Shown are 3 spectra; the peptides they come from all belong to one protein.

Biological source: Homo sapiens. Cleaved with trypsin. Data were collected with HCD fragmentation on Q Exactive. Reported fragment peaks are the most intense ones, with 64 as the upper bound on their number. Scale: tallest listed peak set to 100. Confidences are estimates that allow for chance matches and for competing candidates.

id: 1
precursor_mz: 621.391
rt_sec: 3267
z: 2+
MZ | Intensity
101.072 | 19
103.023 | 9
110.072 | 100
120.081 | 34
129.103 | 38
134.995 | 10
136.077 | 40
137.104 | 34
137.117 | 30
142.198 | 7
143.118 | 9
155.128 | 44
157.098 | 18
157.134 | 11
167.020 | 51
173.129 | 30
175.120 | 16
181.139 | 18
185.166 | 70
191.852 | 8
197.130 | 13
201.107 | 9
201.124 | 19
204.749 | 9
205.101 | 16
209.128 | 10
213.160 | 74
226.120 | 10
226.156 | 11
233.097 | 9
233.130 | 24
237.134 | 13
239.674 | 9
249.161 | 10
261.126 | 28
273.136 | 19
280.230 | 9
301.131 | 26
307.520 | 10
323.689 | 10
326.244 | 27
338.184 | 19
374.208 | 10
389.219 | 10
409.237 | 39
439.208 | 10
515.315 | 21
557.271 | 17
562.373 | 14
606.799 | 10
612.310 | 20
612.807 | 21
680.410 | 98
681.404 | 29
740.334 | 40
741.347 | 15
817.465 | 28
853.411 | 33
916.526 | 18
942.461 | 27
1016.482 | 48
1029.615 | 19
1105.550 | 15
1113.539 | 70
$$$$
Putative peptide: LVIVHPEVTVK[Label:13C(6)15N(2)]
Probability correct: 99%
Fragment annotation: 110.072: immonium H | 680.410: y(6) | 213.160: b(2) | 185.166: a(2) | 155.128: y(1) | 409.237: y(7) 2+ | 137.117: y(1)-H2O | 817.465: y(7) | 326.244: b(3) | 515.315: y(9) 2+ | 1029.615: y(9) | 562.373: b(5)

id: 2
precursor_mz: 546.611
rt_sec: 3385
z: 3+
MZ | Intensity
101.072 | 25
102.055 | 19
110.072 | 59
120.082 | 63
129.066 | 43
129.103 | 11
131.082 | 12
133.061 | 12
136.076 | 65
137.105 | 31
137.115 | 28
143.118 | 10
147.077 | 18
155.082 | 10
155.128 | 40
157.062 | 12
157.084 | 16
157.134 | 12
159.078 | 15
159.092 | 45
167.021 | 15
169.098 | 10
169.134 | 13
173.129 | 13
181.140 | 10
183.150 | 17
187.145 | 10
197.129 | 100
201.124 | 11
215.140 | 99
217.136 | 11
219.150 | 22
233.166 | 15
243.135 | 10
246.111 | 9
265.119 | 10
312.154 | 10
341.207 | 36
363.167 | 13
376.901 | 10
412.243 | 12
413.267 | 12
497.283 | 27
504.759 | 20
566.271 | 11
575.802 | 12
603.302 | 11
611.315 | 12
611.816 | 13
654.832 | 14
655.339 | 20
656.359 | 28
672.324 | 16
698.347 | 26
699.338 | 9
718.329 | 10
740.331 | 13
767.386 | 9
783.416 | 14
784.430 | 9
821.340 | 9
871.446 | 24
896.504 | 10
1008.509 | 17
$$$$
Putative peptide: EISSAAAHSQPFAWK[Label:13C(6)15N(2)]
Probability correct: 99%
Fragment annotation: 215.140: a(2) | 120.082: immonium F | 110.072: immonium H | 159.092: immonium W | 155.128: y(1) | 341.207: y(2) | 656.359: y(5) | 137.115: y(1)-H2O | 698.347: y(13) 2+ | 101.072: immonium Q | 871.446: y(7) | 655.339: y(12) 2+ isotope | 504.759: y(8) 2+ | 102.055: a(1) | 1008.509: y(8) | 159.078: SA internal | 654.832: y(12) 2+ | 611.816: y(11) 2+ isotope | 173.129: IS-CO internal | 131.082: SA-CO internal | 575.802: y(10) 2+ | 412.243: y(3) | 611.315: y(11) 2+ | 201.124: IS internal | 312.154: b(3)-H2O | 243.135: b(2) | 767.386: y(6)-NH3 | 784.430: y(6)

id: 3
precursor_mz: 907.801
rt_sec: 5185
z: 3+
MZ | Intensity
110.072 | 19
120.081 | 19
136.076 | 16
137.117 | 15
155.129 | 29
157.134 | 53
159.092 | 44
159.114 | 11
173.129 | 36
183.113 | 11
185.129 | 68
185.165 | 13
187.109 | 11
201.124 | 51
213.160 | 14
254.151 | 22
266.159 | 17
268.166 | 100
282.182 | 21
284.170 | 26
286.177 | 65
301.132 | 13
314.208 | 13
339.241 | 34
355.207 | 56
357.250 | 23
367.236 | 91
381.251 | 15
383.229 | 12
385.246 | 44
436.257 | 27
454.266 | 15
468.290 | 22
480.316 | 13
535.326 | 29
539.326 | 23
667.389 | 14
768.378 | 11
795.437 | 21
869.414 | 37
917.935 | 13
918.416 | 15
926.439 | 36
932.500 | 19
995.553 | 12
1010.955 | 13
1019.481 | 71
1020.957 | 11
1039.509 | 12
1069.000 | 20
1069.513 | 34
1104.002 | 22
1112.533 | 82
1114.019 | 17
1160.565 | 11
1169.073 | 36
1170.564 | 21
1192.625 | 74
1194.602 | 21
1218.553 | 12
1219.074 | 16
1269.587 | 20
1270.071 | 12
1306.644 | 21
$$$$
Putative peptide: LATVISVWNSDTQNPYHQQALAEK[Label:13C(6)15N(2)]
Probability correct: 99%
Fragment annotation: 268.166: b(3)-H2O | 367.236: b(4)-H2O | 1112.533: y(19) 2+ | 1192.625: y(10) | 1019.481: y(17) 2+ | 185.129: b(2) | 286.177: b(3) | 355.207: y(3) | 157.134: a(2) | 201.124: TV internal | 385.246: b(4) | 159.092: immonium W | 869.414: y(15) 2+ | 1169.073: y(20) 2+ | 926.439: y(16) 2+ | 173.129: TV-CO internal | 155.129: y(1) | 284.170: y(2) | 357.250: a(4) | 539.326: y(5) | 468.290: y(4) | 1104.002: y(19)-NH3 2+ | 795.437: y(7) | 1306.644: y(11) | 1069.000: y(18) 2+ | 110.072: immonium H | 932.500: y(8) | 266.159: y(2)-H2O | 136.076: immonium Y | 137.117: y(1)-H2O | 213.160: VI internal | 667.389: y(6) | 1010.955: y(17)-NH3 2+ | 185.165: VI-CO internal | 480.316: b(5)-H2O | 314.208: TVI internal | 917.935: y(16)-NH3 2+ | 301.132: WN internal | 187.109: SV internal | 1160.565: y(20)-NH3 2+ | 768.378: y(13) 2+ | 159.114: SV-CO internal | 183.113: TV-H2O internal

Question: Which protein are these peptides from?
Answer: Gem-associated protein 4 (GEMIN4, P57678).

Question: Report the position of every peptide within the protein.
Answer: EISSAAAHSQPFAWK (52-66), LATVISVWNSDTQNPYHQQALAEK (269-292), LVIVHPEVTVK (552-562).

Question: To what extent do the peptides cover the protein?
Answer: 50/1058 residues (5%).